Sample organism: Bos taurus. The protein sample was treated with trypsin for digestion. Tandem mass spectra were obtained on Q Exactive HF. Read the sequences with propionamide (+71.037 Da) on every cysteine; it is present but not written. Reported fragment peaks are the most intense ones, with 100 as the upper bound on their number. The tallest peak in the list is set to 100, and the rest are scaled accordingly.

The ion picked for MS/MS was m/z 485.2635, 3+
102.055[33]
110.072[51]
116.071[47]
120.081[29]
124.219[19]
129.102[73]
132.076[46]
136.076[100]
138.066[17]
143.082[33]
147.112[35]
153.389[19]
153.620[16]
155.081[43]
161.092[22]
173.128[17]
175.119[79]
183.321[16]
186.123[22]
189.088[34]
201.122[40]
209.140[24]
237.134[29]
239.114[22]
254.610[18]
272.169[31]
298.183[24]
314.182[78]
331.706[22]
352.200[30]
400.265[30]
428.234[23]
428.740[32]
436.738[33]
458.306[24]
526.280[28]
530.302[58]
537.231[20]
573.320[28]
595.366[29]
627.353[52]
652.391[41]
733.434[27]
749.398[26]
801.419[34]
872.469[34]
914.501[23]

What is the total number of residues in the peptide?
Residues: 14.

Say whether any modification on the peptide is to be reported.
No, none to report.

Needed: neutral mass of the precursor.
1452.769 Da, i.e. (m/z − 1.00728) × 3.

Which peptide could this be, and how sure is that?
STITHISSPGNLAR, 0.99

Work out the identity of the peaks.
- immonium H, 110.072
- a2, 161.092
- y1, 175.119
- b2, 189.088
- y6++, 314.182
- y10++, 526.280
- y5, 530.302
- y6, 627.353
- y8, 801.419
- y9, 914.501

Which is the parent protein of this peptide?
Smoothelin (SMTN, A0A3S5ZPQ3), residues 517 to 530.

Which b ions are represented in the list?
b2.

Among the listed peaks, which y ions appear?
y1, y5, y6, y8, y9 and y10.